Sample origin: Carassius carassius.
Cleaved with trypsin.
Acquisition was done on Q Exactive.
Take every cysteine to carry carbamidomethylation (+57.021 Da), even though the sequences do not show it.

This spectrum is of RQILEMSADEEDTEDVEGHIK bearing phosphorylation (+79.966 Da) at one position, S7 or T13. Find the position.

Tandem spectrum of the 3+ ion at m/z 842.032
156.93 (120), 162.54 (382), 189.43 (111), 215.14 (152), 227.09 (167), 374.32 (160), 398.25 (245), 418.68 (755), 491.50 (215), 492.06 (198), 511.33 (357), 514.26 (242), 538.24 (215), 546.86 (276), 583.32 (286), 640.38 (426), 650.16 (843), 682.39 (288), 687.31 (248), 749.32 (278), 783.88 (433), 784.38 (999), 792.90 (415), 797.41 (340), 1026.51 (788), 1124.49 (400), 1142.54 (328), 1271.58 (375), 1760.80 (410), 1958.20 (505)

Agreement with b9+ at 1124.49, y10+ at 1142.54 and y11+ at 1271.58 is found for S7 but not for T13. site: S7 | peptide: RQILEMS[+79.9663]ADEEDTEDVEGHIK.

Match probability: 99%
Identified fragments:
398.25  b3+
511.33  b4+
514.26  y9++
583.32  y5+
640.38  b5+
682.39  y6+
749.32  y13-H2O++
797.41  y7+
1026.51  b9-H3PO4+
1124.49  b9+
1142.54  y10+
1271.58  y11+